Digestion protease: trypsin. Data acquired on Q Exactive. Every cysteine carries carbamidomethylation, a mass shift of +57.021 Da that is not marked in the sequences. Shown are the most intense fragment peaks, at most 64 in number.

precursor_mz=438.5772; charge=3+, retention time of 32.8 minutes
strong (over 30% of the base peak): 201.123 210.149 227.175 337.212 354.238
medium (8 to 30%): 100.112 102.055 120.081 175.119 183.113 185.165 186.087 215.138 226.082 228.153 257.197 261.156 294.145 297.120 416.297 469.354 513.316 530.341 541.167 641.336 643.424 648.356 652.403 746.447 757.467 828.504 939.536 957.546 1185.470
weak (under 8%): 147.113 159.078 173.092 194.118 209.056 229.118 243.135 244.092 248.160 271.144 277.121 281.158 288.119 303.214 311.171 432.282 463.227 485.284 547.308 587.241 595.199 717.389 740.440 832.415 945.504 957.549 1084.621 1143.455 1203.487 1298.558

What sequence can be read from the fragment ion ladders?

Taking the precursor at m/z 438.5772 with its charge of 3+, we get a neutral mass of 1312.710 Da.

In the y series, reading runs from the C-terminus and begins at water plus a proton (19.018):
y1 175.119: +156.101 = R
y2 303.214: +128.095 = K
y3 416.297: +113.083 = L/I
y4 530.341: +114.044 = N
y5 643.424: +113.083 = L/I
y6 757.467: +114.043 = N
y7 828.504: +71.037 = A
y8 957.546: +129.042 = E
Delta mass, final y ion to intact peptide (MH+): 356.17 = an unassigned stretch

These steps get as far as <356.17>EANLNLKR, leaving the gaps open. Leu and Ile weigh the same, so both are written L.

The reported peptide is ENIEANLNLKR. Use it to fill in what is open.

ENI accounts for the 356.17 gap (calc. 356.170).
Whole peptide: calculated 1312.710 Da, measured 1312.710.

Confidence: 0.99
Fragment assignments: 102.06 (a1), 175.12 (y1), 226.08 (b2-H2O), 244.09 (b2), 303.21 (y2), 416.30 (y3), 513.32 (y4-NH3), 530.34 (y4), 643.42 (y5), 740.44 (y6-NH3), 757.47 (y6), 828.50 (y7), 939.54 (y8-H2O), 957.55 (y8)